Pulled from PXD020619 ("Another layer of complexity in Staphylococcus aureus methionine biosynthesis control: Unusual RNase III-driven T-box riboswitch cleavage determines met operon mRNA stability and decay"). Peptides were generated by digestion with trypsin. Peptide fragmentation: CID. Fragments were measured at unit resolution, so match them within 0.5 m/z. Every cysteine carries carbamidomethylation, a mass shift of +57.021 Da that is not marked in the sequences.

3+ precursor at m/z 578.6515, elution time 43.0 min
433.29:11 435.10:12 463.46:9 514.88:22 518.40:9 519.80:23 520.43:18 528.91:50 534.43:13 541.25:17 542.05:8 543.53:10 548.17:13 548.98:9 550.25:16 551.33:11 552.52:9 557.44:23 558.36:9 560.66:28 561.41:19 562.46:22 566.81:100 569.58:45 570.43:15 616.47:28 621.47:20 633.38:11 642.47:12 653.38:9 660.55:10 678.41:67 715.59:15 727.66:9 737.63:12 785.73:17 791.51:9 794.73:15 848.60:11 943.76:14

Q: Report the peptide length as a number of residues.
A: The peptide is 18 residues long.

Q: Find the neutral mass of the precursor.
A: Taking the proton mass 1.00728 off the m/z and then multiplying by 3 gives 1732.933 Da.

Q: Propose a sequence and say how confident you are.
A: KTGNVTLATGIGSTTANK
Probability: 0.99

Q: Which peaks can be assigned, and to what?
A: 433.29 is y4; 528.91 is b11^2; 534.43 is y5; 557.44 is b12^2; 621.47 is y6; 678.41 is y7; 737.63 is b16^2; 785.73 is b8 or b17-18^2; 791.51 is y8; 794.73 is b17^2 or y17-18^2; 848.60 is y9; 943.76 is b10

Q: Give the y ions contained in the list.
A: y4, y5, y6, y7, y8 and y9.

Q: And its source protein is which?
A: Clumping factor A (clfA, Q53653), residues 346 to 363.